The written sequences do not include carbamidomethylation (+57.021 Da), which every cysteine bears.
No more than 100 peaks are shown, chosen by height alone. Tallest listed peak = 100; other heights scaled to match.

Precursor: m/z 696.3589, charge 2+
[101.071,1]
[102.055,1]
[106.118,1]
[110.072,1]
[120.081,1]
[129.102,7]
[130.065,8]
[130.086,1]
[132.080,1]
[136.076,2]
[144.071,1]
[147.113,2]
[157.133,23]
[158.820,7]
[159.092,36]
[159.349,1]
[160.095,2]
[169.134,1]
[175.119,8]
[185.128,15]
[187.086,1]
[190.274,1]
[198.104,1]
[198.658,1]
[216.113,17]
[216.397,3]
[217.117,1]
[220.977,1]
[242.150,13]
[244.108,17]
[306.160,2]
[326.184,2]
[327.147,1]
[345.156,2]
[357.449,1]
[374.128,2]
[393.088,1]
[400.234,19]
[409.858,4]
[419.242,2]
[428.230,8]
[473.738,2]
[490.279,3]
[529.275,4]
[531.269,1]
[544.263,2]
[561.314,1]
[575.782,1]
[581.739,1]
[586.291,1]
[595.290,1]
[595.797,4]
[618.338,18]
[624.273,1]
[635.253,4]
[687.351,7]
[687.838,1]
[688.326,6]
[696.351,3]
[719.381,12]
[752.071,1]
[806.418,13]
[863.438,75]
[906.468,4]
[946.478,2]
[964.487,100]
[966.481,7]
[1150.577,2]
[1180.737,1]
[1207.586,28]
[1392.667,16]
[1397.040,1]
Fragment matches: 964.487 (y10); 863.438 (y9); 159.092 (immonium W); 1207.586 (y12); 157.133 (a2); 400.234 (a4); 618.338 (y6); 216.113 (int. GW-CO); 244.108 (int. GW); 185.128 (b2); 806.418 (y8); 242.150 (b3); 719.381 (y7); 428.230 (b4); 175.119 (y1); 687.351 (precursor-H2O++); 529.275 (b5); 490.279 (y4); 345.156 (int. GWT); 946.478 (y10-H2O); 419.242 (y3); 473.738 (y10-H2O++); 160.095 (immonium W M+1); 306.160 (y2); 1150.577 (y11); 595.290 (y12-H2O++); 561.314 (y5); 327.147 (int. GWT-H2O); 687.838 (precursor-NH3++); 586.291 (b6); 575.782 (y11++); 217.117 (int. GW-CO M+1)
Top hit: ALGWTGSTGAALMR
Confidence: very strong, 99%
Modified residues: none | Elemental formula: C60H98N18O18S | Share of listed intensity explained: 81% | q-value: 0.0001 | Observed mass: 1390.703 Da

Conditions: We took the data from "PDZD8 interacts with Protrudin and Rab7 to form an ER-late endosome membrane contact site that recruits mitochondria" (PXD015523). The sample was obtained from Homo sapiens. Conditions of this sample: strain: HCT116; material: cells; treatment: DSP crosslinking; extract: immunoprecipitation, on-bead tryptic digest. Proteolytic enzyme: trypsin. These spectra were measured on Q Exactive Plus. Note that fragments of known charge are reported as if singly charged.